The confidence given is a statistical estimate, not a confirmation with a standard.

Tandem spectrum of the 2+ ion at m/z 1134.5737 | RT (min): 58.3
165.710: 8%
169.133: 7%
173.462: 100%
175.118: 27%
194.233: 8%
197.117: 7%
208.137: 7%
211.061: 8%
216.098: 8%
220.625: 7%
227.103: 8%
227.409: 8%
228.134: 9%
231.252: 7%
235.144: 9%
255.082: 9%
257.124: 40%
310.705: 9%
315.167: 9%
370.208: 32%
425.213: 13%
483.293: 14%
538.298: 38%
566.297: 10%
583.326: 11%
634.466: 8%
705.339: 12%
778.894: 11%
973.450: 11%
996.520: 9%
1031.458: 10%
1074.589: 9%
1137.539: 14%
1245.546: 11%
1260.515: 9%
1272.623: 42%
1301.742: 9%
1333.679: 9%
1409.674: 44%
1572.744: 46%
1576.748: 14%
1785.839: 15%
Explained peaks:
175.118,y1+ +R
425.213,y3+ +SY
538.298,y4+ +L
1272.623,y11+
1409.674,y12+ +H
705.339,y12++
1572.744,y13+ +Y
1785.839,y15+ +NV
257.124,b3+ +GAQ
370.208,b4+ +I
483.293,b5+ +I
996.520,b9+
216.098,int GGT
228.134,int IN
Putative peptide: GAQIINVYHGGTLYQDLSYR
Confidence: 90%
Not ruled out: none found
Mods: none; Molecular formula: C102H154N28O31; Monoisotopic mass: 2267.1335 Da; Intensity explained: 50%; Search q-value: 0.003; Neutral mass: 2267.133 Da; Residues the ladder does not order: G1-Q3, N6-V7, G10-D16, S18-Y19

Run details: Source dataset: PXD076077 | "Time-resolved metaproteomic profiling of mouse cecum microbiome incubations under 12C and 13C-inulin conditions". Mouse cecal microbial communities were incubated anaerobically in diluted medium with inulin, either unlabeled or uniformly 13C-labeled, to trace substrate assimilation into proteins by proteomic stable isotope probing. Samples were taken over a 24-hour time course (0–24 h) with biological replicates and analysed by label-free metaproteomics. Peptides were generated by digestion with trypsin. Instrument: Orbitrap Fusion (fragmentation by HCD).